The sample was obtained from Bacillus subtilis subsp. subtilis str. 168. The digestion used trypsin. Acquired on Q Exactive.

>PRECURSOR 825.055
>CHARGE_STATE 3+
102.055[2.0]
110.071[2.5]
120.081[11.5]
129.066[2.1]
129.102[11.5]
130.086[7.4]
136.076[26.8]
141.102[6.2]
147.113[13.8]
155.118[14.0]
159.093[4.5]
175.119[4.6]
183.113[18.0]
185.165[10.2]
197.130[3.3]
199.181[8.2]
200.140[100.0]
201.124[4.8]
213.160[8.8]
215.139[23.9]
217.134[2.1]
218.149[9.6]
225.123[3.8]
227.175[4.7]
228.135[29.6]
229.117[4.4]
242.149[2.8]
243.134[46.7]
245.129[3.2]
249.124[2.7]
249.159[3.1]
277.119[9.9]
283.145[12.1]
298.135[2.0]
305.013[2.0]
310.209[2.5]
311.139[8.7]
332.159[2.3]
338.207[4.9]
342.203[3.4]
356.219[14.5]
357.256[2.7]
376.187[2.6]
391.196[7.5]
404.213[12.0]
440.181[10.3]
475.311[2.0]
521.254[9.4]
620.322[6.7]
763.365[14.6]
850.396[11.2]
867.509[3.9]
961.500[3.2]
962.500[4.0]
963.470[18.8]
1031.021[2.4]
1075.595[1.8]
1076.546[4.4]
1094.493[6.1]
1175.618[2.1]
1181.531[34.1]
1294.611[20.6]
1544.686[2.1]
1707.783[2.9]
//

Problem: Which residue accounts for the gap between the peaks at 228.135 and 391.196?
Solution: The peaks are 163.061 apart, matching tyrosine (Y) with residue mass 163.063.

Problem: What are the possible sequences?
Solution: NIYFEVYTDDHLLSPFDGEAK
Probability correct: 0.99
Alternative assignments: nothing close

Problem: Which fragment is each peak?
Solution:
mz,ion
102.055,E immonium
110.071,H immonium
120.081,F immonium
129.102,y1-H2O
130.086,y1-NH3
136.076,Y immonium
147.113,y1
199.181,int LL-CO
200.140,a2
201.124,y2-NH3
217.134,int PF-CO
218.149,y2
227.175,int LL
228.135,b2
229.117,int EV
245.129,int PF
249.124,int FE-CO
277.119,int FE
283.145,int YF-CO
311.139,int YF
332.159,int SPF
376.187,int FEV
391.196,b3
404.213,y4
440.181,int YFE
763.365,y7
850.396,y8
963.470,y9
1076.546,y10
1707.783,y15

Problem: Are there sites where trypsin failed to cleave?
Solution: Missed sites: 0.